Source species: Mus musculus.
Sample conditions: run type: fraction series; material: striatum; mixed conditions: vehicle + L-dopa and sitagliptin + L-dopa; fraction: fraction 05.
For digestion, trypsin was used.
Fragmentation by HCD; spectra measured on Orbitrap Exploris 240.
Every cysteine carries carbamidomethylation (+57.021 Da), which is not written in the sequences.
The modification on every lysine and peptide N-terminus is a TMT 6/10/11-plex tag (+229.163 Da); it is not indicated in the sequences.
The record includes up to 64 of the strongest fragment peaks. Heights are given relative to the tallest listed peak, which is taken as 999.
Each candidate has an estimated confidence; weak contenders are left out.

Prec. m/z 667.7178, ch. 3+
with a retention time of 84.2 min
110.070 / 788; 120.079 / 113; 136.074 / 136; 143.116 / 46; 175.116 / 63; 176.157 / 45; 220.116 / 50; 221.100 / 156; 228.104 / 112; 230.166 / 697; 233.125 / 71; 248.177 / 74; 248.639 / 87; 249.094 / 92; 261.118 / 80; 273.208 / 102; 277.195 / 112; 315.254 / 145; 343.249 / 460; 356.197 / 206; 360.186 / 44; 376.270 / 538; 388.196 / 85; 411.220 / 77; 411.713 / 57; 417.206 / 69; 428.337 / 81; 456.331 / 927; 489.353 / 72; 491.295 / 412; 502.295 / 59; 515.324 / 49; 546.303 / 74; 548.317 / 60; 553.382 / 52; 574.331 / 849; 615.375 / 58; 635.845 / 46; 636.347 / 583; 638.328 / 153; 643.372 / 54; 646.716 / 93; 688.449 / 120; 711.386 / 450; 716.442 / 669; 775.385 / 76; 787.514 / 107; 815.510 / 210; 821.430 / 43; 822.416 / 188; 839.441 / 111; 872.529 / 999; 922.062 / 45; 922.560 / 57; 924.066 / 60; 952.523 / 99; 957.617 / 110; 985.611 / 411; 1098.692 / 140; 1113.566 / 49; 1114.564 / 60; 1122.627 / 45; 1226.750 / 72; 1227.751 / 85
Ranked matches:
#1 LLPYVGLLQHM[Oxidation]DK 0.99
Modifications: oxidation on M11
Formula: C87[13C]8H155N19[15N]2O23S
Theoretical neutral mass: 2000.1534 Da
Share of listed intensity explained: 78%
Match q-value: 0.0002
Protein: SLIT and NTRK-like protein 5 (Slitrk5, Q810B7)
Residues whose order the peaks leave open: none
Peaks accounted for:
* 872.529 = b6
* 456.331 = b2
* 574.331 = y3-CH4SO
* 110.070 = immonium H
* 230.166 = whole tag
* 716.442 = b4
* 376.270 = y1
* 343.249 = b1
* 711.386 = y4-CH4SO
* 491.295 = y2
* 985.611 = b7
* 815.510 = b5
* 356.197 = y4-CH4SO^2
* 638.328 = y3
* 315.254 = a1
* 1098.692 = b8
* 136.074 = immonium Y
* 688.449 = a4
* 839.441 = y5-CH4SO
* 957.617 = a7
* 787.514 = a5
* 952.523 = y6-CH4SO
* 388.196 = y4^2
* 1227.751 = b9 iso1
* 428.337 = a2
* 261.118 = internal PY
* 775.385 = y4
* 1226.750 = b9
* 233.125 = internal PY-CO
* 417.206 = internal PYVG
* 643.372 = internal PYVGLL
* 553.382 = b3
* 1122.627 = y8-CH4SO
* 360.186 = internal PYV
* 821.430 = y12-NH3^2